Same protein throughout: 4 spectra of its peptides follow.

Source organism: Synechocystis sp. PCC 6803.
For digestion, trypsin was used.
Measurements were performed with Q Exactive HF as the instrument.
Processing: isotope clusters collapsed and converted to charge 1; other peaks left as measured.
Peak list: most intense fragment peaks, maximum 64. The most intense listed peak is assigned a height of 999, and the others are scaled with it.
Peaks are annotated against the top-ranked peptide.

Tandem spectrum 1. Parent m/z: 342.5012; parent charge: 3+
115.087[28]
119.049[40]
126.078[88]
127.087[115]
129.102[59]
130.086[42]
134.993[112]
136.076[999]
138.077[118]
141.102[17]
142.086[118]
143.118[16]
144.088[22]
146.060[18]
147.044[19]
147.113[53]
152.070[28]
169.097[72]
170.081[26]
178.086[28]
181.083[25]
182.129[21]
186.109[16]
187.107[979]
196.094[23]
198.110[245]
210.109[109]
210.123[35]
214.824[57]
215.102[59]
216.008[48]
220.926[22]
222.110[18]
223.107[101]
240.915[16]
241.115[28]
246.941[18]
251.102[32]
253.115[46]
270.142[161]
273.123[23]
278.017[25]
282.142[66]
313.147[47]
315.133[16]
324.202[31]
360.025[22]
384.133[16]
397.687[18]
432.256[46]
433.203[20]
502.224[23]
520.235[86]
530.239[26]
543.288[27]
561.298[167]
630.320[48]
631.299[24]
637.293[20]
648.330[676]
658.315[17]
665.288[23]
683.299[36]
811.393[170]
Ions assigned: 147.113 y1 +K; 432.256 y3 +RE; 561.298 y4 +E; 648.330 y5 +S; 811.393 y6 +Y; 215.102 b2 +DV; 129.102 y1-H2O; 130.086 y1-NH3; 543.288 y4-H2O; 630.320 y5-H2O; 631.299 y5-NH3; 397.687 y6-NH3²⁺; 187.107 a2; 223.107 internal YS-CO; 251.102 internal YS; 502.224 internal SERE; 136.076 Imm-Y
Proposed peptide: DVYSEREK
Certainty: 99%
Next best: none close

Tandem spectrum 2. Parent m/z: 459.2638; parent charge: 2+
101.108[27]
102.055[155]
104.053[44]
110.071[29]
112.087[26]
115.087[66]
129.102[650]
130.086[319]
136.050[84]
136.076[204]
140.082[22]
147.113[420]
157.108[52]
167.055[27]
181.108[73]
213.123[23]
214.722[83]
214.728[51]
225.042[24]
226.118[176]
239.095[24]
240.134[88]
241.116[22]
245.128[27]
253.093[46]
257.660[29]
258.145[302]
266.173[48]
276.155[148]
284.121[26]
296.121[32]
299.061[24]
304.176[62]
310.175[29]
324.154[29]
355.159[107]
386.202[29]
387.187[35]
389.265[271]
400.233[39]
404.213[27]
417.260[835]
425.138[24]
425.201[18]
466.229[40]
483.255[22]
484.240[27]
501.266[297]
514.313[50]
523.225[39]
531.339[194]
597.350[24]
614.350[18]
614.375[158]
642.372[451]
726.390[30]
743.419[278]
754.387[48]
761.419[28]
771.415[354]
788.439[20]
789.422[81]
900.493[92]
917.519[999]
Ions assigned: 147.113 y1 +K; 276.155 y2 +E; 404.213 y3 +Q; 501.266 y4 +P; 614.350 y5 +I; 761.419 y6 +F; 304.176 b2 +RF; 417.260 b3 +I; 514.313 b4 +P; 257.660 b4²⁺; 642.372 b5 +Q; 771.415 b6 +E; 129.102 y1-H2O; 130.086 y1-NH3; 258.145 y2-H2O; 386.202 y3-H2O; 387.187 y3-NH3; 483.255 y4-H2O; 484.240 y4-NH3; 400.233 b3-NH3; 754.387 b6-NH3; 389.265 a3; 614.375 a5; 743.419 a6; 917.519 precursor; 226.118 internal PQ; 355.159 internal PQE; 101.108 Imm-K; 102.055 Imm-E; 112.087 Imm-R-NH3
Proposed peptide: RFIPQEK
Certainty: 99%
Next best: none close

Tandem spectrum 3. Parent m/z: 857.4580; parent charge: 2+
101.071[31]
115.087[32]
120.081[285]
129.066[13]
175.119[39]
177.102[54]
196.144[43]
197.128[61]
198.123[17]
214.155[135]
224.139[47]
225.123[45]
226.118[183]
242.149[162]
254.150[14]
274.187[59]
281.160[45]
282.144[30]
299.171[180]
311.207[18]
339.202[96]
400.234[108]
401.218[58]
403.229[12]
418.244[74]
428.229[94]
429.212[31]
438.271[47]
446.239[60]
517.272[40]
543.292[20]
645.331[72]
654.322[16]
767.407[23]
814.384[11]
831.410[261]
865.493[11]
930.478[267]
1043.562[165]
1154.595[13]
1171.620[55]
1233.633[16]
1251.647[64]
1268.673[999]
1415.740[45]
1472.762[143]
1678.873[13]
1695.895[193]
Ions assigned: 175.119 y1 +R; 274.187 y2 +V; 403.229 y3 +E; 517.272 y4 +N; 645.331 y5 +Q; 831.410 y6 +W; 930.478 y7 +V; 1043.562 y8 +I; 1171.620 y9 +Q; 1268.673 y10 +P; 1415.740 y11 +F; 1472.762 y12 +G; 242.149 b2 +QL; 299.171 b3 +G; 446.239 b4 +F; 543.292 b5 +P; 814.384 y6-NH3; 1154.595 y9-NH3; 1251.647 y10-NH3; 224.139 b2-H2O; 225.123 b2-NH3; 281.160 b3-H2O; 282.144 b3-NH3; 428.229 b4-H2O; 429.212 b4-NH3; 654.322 b6-NH3; 767.407 b7-NH3; 865.493 b8-H2O; 101.071 a1; 214.155 a2; 418.244 a4; 198.123 internal PQ-CO; 226.118 internal PQ; 339.202 internal PQI; 438.271 internal PQIV; 120.081 Imm-F
Proposed peptide: QLGFPQIVWQNEVR
Certainty: 99%
Next best: none close

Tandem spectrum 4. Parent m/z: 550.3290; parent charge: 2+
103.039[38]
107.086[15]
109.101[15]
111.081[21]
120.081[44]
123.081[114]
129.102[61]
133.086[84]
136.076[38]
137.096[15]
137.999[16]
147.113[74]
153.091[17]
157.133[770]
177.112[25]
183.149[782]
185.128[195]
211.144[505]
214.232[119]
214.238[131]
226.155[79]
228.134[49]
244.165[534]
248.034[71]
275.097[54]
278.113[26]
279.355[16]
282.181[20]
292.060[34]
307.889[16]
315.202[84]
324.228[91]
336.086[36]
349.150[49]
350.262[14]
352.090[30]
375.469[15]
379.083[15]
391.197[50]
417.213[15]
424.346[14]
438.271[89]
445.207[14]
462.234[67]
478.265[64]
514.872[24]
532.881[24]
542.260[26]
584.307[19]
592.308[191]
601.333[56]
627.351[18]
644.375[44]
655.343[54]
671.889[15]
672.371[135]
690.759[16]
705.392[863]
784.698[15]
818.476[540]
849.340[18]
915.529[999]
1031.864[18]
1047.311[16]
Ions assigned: 147.113 y1 +K; 244.165 y2 +P; 315.202 y3 +A; 478.265 y4 +Y; 592.308 y5 +N; 705.392 y6 +L; 818.476 y7 +L; 915.529 y8 +P; 185.128 b2 +AL; 282.181 b3 +P; 129.102 y1-H2O; 226.155 y2-H2O; 157.133 a2; 183.149 internal LP-CO; 211.144 internal LP; 228.134 internal LN; 278.113 internal NY; 324.228 internal LPL; 349.150 internal NYA; 391.197 internal LNY; 438.271 internal PLLN; 462.234 internal LNYA; 601.333 internal PLLNY; 672.371 internal PLLNYA; 136.076 Imm-Y
Proposed peptide: ALPLLNYAPK
Certainty: 99%
Next best: none close

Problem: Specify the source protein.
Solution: Phycobilisome rod-core linker polypeptide CpcG (cpcG, P73093).

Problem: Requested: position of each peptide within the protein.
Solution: ALPLLNYAPK (2-11), DVYSEREK (115-122), QLGFPQIVWQNEVR (188-201), RFIPQEK (202-208).

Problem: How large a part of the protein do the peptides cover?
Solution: 39 out of 249 residues (16%).